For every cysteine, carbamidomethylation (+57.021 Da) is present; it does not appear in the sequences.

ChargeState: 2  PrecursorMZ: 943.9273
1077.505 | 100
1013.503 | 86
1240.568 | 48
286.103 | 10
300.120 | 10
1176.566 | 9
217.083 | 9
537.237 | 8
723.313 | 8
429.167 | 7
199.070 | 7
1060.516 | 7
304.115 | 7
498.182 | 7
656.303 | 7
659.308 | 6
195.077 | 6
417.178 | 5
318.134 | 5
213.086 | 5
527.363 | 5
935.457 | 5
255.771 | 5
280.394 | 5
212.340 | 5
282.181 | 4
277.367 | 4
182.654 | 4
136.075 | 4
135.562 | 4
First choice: ETSESLYPSGLWDQM[Oxidation]K
Confidence: probable, 90%
Modified residues: oxidation on M15
Molecular formula: C82H123N19O30S
Monoisotopic mass: 1885.8404 Da
Matched intensity: 82%
Backbone bonds with an ion: 5 of 15
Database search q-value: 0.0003
Neutral mass: 1885.840 Da
Stretches of unproven order: E1-S3, E4-L6, P8-L11, D13-K16
Ion assignments:
y9+	1077.505
y9-CH4SO+	1013.503
y10+	1240.568
internal SES-H2O	286.103
b3-H2O+	300.120
y10-CH4SO+	1176.566
internal SE	217.083
y4+	537.237
y5+	723.313
b4-H2O+	429.167
internal SE-H2O	199.070
internal SES	304.115
internal PSGLWD	656.303
b3+	318.134
b2-H2O+	213.086
imm(Y)	136.075

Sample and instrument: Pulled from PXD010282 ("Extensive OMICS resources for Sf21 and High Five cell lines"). Species in the dataset: Spodoptera frugiperda and Trichoplusia ni. Experimental condition: strain: High Five; material: cells; extract: tryptic peptides, high pH reversed-phase prefractionated; method: MaxQuant Andromeda peak list, HCD FTMS. Protease used: trypsin. Multiply charged fragments may be listed at their singly charged m/z, since the data were charge-deconvoluted.